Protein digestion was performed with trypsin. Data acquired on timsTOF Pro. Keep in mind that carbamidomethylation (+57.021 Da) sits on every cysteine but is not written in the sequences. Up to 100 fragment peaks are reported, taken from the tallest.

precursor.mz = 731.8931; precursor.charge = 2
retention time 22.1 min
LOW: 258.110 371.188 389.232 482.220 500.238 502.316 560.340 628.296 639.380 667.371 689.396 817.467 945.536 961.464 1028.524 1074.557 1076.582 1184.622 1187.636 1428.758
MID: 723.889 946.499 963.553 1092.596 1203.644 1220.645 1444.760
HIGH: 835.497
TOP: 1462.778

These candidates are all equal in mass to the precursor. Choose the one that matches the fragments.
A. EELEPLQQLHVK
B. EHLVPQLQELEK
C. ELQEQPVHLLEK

Answer: C
Matched fragment ions of the b and y series: 1 for A, 5 for B and 14 for C.

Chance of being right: 0.99
Marked peaks:
389.232 y3
502.316 y4
639.380 y5
835.497 y7
963.553 y8
1092.596 y9
1220.645 y10
667.371 y11++
371.188 b3
500.238 b4
628.296 b5
961.464 b8
1074.557 b9
1187.636 b10
945.536 y8-H2O
1203.644 y10-NH3
482.220 b4-H2O
1462.778 prec
689.396 int(PVHLLE)